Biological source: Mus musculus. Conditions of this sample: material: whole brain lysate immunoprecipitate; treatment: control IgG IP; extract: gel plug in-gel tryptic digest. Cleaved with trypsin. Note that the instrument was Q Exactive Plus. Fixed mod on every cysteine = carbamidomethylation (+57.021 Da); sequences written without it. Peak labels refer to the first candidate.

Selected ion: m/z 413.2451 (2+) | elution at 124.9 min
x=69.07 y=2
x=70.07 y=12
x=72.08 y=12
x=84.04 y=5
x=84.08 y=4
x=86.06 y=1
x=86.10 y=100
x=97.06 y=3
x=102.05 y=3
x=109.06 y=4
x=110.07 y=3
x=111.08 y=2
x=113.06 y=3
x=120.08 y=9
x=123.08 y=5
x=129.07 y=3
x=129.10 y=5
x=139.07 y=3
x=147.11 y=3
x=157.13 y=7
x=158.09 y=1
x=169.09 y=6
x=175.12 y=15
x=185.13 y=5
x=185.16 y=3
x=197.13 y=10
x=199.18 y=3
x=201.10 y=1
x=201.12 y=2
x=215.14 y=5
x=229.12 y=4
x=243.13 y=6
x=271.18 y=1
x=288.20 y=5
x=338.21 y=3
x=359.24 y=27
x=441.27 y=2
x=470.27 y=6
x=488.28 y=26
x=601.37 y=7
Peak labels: 175.12 = y(1), 288.20 = y(2), 359.24 = y(3), 488.28 = y(4), 601.37 = y(5), 338.21 = b(3), 158.09 = y(1)-NH3, 271.18 = y(2)-NH3, 470.27 = y(4)-H2O, 84.04 = a(1), 197.13 = a(2), 157.13 = int AL-CO, 185.13 = int AL, 215.14 = int LE-CO, 243.13 = int LE, 86.10 = immonium L/I, 102.05 = immonium E
Leading candidate: (pyro)-QILEALR - 99%
PTMs: cyclisation to pyroglutamate on the N-terminus | Formula: C37H64N10O11 | Error: +0.1 ppm | Matched intensity: 71%